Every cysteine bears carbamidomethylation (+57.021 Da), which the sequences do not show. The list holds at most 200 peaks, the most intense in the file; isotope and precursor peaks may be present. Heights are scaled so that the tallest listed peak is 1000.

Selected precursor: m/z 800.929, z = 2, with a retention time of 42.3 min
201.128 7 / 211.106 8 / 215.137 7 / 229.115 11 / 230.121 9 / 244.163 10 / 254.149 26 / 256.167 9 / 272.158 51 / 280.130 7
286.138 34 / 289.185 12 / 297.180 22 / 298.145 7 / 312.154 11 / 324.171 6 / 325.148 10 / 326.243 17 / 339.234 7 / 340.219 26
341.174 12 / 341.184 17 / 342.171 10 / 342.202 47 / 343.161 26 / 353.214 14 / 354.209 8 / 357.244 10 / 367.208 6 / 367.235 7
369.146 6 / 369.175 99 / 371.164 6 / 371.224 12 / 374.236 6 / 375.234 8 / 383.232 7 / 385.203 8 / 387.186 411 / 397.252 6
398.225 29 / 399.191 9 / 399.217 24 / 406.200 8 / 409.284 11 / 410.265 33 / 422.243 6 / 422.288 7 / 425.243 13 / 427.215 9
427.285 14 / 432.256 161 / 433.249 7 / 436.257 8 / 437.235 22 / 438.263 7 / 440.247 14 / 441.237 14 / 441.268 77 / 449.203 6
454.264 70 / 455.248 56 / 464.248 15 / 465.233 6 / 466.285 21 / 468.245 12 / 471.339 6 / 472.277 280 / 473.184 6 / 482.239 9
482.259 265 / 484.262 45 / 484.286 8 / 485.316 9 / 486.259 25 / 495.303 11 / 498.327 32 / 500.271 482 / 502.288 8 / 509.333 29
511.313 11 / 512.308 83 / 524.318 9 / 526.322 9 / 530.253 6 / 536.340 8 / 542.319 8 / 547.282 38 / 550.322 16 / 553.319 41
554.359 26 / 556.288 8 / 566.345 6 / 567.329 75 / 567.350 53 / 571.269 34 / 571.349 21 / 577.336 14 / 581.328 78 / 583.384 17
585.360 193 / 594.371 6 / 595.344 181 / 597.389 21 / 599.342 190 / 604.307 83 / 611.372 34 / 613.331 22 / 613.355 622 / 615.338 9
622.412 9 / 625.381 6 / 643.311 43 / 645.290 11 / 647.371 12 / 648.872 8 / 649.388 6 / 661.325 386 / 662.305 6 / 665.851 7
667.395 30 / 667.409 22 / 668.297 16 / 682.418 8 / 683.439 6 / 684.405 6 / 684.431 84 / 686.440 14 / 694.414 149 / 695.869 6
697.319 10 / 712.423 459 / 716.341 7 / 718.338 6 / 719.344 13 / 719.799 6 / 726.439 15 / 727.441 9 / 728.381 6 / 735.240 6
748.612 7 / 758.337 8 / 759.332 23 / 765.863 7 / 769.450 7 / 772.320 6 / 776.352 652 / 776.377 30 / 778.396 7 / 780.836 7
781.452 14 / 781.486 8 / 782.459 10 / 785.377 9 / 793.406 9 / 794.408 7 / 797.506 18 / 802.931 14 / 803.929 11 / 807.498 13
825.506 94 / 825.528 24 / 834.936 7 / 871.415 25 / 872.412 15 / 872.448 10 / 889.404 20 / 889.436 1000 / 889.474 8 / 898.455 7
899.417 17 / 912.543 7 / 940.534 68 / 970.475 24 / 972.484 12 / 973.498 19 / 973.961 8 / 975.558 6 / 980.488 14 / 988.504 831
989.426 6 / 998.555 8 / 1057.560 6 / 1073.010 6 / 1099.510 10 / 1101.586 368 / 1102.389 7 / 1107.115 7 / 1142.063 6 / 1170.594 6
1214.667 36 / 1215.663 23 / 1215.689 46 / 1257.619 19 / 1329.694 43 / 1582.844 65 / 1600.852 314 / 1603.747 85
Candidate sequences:
1. TGLDLLVIDGGDGTVR	secure, 99%
Mods: none | Elemental formula: C68H117N19O25 | Calculated mass: 1599.8468 Da | Explained intensity: 75% | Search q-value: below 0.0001 | Taxon: Caulobacter vibrioides | Observed mass: 1599.843 Da | Stretches of unproven order: T1-L3, T14-R16
Annotation: y3 +TVR = 375.234; y4 +G = 432.256; y5 +D = 547.282; y6 +G = 604.307; y7 +G = 661.325; y8 +D = 776.352; y9 +I = 889.436; y10 +V = 988.504; y11 +L = 1101.586; y12 +L = 1214.667; y13 +D = 1329.694; b3 +TGL = 272.158; b4 +D = 387.186; b5 +L = 500.271; b6 +L = 613.355; b7 +V = 712.423; b8 +I = 825.506; b9 +D = 940.534; y5-NH3 = 530.253; y7-H2O = 643.311; y8-H2O = 758.337; y8-NH3 = 759.332; b3-H2O = 254.149; b4-H2O = 369.175; b5-H2O = 482.259; b6-H2O = 595.344; b7-H2O = 694.414; b8-H2O = 807.498; a3 = 244.163; a5 = 472.277; a6 = 585.360; a7 = 684.431; a8 = 797.506; a9 = 912.543; parent = 1600.852; int(GLD) = 286.138; int(LLV) = 326.243; int(LDL) = 342.202; int(IDGG) = 343.161; int(DLLV) = 441.268; y12 isotope = 1215.663

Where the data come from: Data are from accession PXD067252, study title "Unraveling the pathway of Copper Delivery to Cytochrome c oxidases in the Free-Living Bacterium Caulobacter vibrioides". The sample was sourced from Caulobacter vibrioides NA1000. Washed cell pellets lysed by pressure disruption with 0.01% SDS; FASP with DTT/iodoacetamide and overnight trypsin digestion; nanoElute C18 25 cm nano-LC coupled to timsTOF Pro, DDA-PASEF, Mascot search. Experimental condition: strain: NA1000; material: whole cells. Digested with trypsin. Mass spectrometer: timsTOF Pro.